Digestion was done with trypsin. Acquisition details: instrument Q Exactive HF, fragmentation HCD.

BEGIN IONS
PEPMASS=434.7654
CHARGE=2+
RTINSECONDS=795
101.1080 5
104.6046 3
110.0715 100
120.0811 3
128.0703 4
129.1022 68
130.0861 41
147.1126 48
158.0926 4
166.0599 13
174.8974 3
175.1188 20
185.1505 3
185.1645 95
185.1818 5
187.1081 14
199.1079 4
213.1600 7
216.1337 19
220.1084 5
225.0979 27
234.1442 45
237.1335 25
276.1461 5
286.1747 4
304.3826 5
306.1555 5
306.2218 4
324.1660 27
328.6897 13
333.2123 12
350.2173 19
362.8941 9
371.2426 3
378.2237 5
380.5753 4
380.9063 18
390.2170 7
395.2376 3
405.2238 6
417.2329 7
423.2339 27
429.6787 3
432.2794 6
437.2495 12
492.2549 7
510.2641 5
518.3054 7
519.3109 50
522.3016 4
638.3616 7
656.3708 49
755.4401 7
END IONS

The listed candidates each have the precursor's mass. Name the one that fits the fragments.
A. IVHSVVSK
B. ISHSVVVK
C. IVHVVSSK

Select A (IVHSVVSK). Tally of matched b and y ions: 12 for A, 3 for B and 9 for C.

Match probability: 99%
Annotation: 101.1080 imm. K, 110.0715 imm. H, 129.1022 y1-H2O, 130.0861 y1-NH3, 147.1126 y1, 185.1645 a2, 187.1081 internal SV, 213.1600 b2, 216.1337 y2-H2O, 225.0979 internal HS, 234.1442 y2, 237.1335 internal VH, 286.1747 internal SVV, 306.1555 internal VHS-H2O, 324.1660 internal VHS, 328.6897 y6^2, 333.2123 y3, 350.2173 b3, 378.2237 y7^2, 423.2339 internal VHSV, 432.2794 y4, 437.2495 b4, 518.3054 b5-H2O, 519.3109 y5, 638.3616 y6-H2O, 656.3708 y6, 755.4401 y7